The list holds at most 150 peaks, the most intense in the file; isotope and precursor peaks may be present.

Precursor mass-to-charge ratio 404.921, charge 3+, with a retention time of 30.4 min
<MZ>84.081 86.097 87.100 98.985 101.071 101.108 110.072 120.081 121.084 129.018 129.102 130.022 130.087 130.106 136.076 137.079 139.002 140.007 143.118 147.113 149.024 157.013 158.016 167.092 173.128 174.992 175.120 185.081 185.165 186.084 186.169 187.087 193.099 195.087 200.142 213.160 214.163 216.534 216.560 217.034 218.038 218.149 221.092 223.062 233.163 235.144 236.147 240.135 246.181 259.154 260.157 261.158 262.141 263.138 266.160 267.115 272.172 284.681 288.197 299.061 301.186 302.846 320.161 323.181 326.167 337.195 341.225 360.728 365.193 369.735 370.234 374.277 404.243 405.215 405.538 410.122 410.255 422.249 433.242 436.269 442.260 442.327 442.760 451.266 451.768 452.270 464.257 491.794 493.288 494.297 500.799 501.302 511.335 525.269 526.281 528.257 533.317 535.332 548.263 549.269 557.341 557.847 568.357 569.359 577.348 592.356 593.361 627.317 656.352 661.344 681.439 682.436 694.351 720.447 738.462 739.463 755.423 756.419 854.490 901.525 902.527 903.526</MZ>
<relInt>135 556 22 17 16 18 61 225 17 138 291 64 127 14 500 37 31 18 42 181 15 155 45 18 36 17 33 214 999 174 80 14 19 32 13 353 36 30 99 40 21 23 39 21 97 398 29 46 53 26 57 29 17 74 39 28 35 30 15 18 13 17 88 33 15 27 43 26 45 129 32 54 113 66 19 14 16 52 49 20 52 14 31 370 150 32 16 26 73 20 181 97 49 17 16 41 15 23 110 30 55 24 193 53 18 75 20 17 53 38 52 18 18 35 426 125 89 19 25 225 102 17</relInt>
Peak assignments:
a2+ 185.17
imm L/I 86.10
imm Y 136.08
y7+ 738.46
VY-CO internal 235.14
y8++ 451.27
b2+ 213.16
y1-H2O+ 129.10
y8+ 901.53
y5+ 568.36
y1+ 147.11
y9++ 500.80
y8++ iso1 451.77
imm K-NH3 84.08
y7++ 369.74
y1-NH3+ 130.09
y7+ iso1 739.46
y8+ iso1 902.53
y9++ iso1 501.30
VYG internal 320.16
a2+ iso1 186.17
VY internal 263.14
imm H 110.07
y10++ 557.34
y3+ 374.28
y2+ 246.18
y5+ iso1 569.36
y6+ 681.44
GHKV internal 422.25
LVYG internal 433.24
y4+ 511.34
GLGH internal 365.19
y6++ 341.23
YG internal 221.09
HK internal 266.16
imm Y iso1 137.08
b2+ iso1 214.16
GHK internal 323.18
y8++ iso2 452.27
y7++ iso1 370.23
GH internal 195.09
y5++ 284.68
VY-CO internal iso1 236.15
y10++ iso1 557.85
imm L/I iso1 87.10
LGHK internal 436.27
YG-CO internal 193.10
imm K 101.11
GH-CO internal 167.09
y6+ iso1 682.44
y8+ iso2 903.53
y1-H2O+ iso1 130.11
Candidate: VLVYGLGHKVK
Match confidence: 0.99
Molecular formula: C58H97N15O13; Monoisotopic mass: 1211.7390 Da; Explained intensity: 69%; Cleavages seen: 10 of 10; Protein match: HECT domain E3 ubiquitin protein ligase 4 (Hectd4, E9Q2E4); Organism: Mus musculus

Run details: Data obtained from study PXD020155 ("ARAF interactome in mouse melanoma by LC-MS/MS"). The sample analysed here came from Mus musculus. The sample: strain: NRAS-mutated mouse melanoma cells; material: cultured melanoma cells; medium: HAM F-12 with 10% fetal bovine serum; extract: anti-ARAF immunoprecipitation, on-bead tryptic digest. Digest: trypsin. Setup: Q Exactive HF-X, HCD.